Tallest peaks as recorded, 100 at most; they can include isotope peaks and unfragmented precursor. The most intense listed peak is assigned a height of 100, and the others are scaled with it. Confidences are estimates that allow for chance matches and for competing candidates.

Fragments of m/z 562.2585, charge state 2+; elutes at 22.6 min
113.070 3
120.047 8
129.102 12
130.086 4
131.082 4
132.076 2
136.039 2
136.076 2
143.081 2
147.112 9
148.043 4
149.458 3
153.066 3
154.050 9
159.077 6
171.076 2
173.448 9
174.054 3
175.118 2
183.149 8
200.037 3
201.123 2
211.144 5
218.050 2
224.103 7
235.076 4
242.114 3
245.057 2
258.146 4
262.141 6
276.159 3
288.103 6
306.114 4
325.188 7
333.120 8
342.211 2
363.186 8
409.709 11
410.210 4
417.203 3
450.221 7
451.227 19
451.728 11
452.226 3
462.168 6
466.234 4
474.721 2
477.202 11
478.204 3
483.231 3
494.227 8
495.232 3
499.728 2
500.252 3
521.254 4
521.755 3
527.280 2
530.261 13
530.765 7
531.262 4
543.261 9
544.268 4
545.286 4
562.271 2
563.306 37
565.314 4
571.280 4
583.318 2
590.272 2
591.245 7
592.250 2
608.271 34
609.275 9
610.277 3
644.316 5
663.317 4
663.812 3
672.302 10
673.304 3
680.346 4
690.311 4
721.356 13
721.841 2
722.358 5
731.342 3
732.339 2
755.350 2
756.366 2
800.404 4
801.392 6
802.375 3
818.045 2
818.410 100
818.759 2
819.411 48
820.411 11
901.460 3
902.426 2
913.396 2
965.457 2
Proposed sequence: ASM(ox)PINW(diox)EK (90%)
PTMs: oxidation on M3 and dioxidation on W7
Elemental formula: C48H74N12O17S
Calculated monoisotopic mass: 1122.5016 Da
Explained intensity: 67%
Bonds covered: 7 of 8
Protein match: ABC transporter, solute-binding protein (HMPREF0397_0121, D5RA86)
Location: 324-332
Organism: Fusobacterium nucleatum
Measured neutral mass: 1122.502 Da
Stretches of unproven order: A1-S2
Peak labels: 129.102 y1-H2O; 130.086 y1-NH3; 131.082 a2; 147.112 y1; 159.077 b2; 183.149 int. PI-CO; 211.144 int. PI; 235.076 int. SM(ox); 242.114 b3-CH4SO; 258.146 y2-H2O; 276.159 y2; 288.103 b3-H2O; 306.114 b3; 325.188 int. PIN; 333.120 int. NW(diox); 409.709 y6++; 410.210 y6++ 13C; 451.227 y7-CH4SO++; 451.728 y7-CH4SO++ 13C; 452.226 y7-CH4SO++ 13C2; 462.168 int. NW(diox)E; 477.202 y3-NH3; 478.204 y3-NH3 13C; 483.231 y7++; 494.227 y3; 495.232 y3 13C; 530.261 prec-CH4SO++; 530.765 prec-CH4SO++ 13C; 531.262 prec-CH4SO++ 13C2; 543.261 int. PINW(diox); 544.268 int. PINW(diox) 13C; 591.245 y4-NH3; 592.250 y4-NH3 13C; 608.271 y4; 609.275 y4 13C; 610.277 y4 13C2; 672.302 int. PINW(diox)E; 673.304 int. PINW(diox)E 13C; 721.356 y5; 722.358 y5 13C; 800.404 y6-H2O; 818.410 y6; 819.411 y6 13C; 820.411 y6 13C2

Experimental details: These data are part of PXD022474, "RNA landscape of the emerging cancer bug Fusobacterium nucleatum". Organism: Fusobacterium nucleatum subsp. nucleatum ATCC 23726. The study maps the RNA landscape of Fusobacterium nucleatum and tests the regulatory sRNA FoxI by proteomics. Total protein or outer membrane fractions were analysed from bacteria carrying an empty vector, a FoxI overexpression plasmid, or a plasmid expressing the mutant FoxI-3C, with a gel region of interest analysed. Sample conditions: strain: ATCC 23726. Proteins were digested with trypsin. Run on Orbitrap Fusion, fragmented with HCD.